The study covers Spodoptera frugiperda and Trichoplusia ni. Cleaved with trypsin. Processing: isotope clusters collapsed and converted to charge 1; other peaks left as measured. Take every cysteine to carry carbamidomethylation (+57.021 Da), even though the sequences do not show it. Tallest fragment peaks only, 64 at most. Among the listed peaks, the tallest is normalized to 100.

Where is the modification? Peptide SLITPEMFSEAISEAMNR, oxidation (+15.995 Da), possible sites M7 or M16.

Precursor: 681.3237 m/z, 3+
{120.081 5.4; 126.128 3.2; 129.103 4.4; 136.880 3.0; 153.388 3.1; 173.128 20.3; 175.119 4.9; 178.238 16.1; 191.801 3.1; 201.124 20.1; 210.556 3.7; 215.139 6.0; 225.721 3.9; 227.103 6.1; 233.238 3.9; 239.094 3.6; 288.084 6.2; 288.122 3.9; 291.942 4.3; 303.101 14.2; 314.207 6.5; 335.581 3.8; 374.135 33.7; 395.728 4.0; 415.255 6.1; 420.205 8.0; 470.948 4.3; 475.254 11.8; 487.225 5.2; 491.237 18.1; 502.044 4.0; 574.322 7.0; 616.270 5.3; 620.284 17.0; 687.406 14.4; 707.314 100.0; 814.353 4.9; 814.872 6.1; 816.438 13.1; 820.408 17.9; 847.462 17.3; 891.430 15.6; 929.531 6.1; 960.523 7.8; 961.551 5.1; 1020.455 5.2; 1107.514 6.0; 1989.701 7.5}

Modification at M7 explains y4 at 491.237, y6 at 707.314 and y7 at 820.408; modification at M16 does not. site: M7 | peptide: SLITPEM(ox)FSEAISEAMNR.

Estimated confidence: 99%
Fragment matches: y1 = 175.119 | y3 = 420.205 | y4 = 491.237 | y5 = 620.284 | y6 = 707.314 | y7 = 820.408 | y8 = 891.430 | y10 = 1107.514 | y14++ = 814.353 | b2 = 201.124 | b3 = 314.207 | b4 = 415.255 | a2 = 173.128 | int. IT = 215.139 | int. PE = 227.103 | int. PEM(ox) = 374.135 | imm F = 120.081